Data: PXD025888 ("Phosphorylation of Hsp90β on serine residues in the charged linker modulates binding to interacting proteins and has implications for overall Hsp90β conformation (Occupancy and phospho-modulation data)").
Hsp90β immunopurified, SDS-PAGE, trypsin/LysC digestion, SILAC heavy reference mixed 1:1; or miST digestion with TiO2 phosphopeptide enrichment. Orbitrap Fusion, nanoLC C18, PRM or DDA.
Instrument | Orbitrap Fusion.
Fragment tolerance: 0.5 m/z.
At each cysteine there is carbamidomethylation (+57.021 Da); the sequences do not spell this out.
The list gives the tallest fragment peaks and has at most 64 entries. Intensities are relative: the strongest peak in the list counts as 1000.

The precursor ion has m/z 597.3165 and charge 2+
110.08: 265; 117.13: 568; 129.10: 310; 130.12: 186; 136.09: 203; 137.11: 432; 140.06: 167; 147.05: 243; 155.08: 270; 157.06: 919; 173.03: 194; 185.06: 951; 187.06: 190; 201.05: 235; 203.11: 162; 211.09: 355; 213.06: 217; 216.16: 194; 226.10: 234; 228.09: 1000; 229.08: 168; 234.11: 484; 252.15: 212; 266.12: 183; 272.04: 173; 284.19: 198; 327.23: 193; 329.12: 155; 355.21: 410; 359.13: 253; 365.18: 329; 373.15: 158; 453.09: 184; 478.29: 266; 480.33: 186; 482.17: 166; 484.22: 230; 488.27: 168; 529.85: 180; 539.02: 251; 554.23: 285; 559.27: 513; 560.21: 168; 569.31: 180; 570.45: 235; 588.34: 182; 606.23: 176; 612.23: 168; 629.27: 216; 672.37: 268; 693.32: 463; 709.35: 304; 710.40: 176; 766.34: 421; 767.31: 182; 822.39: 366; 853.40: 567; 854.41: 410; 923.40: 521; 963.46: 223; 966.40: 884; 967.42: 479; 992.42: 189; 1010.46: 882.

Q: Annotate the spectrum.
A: 155.08 y(1) +K[Label:13C(6)15N(2)] | 284.19 y(2) +E | 355.21 y(3) +A | 484.22 y(4) +E | 612.23 y(5) +Q | 709.35 y(6) +P | 766.34 y(7) +G | 853.40 y(8) +S | 966.40 y(9) +L | 228.09 b(2) +VQ | 137.11 y(1)-H2O | 266.12 y(2)-H2O | 211.09 b(2)-NH3 | 693.32 b(7)-NH3 | 822.39 b(8)-NH3 | 588.34 p-H2O++ | 767.31 y(7) iso1 | 967.42 y(9) iso1

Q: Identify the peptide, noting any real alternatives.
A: VQLSGPQEAEK[Label:13C(6)15N(2)] - confident

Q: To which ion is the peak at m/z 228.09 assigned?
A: What appears at m/z 228.09 is b(2), namely the first 2 residues (VQ), charge 1+.

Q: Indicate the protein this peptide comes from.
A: COP9 signalosome complex subunit 3 (COPS3, Q9UNS2), residues 326 to 336.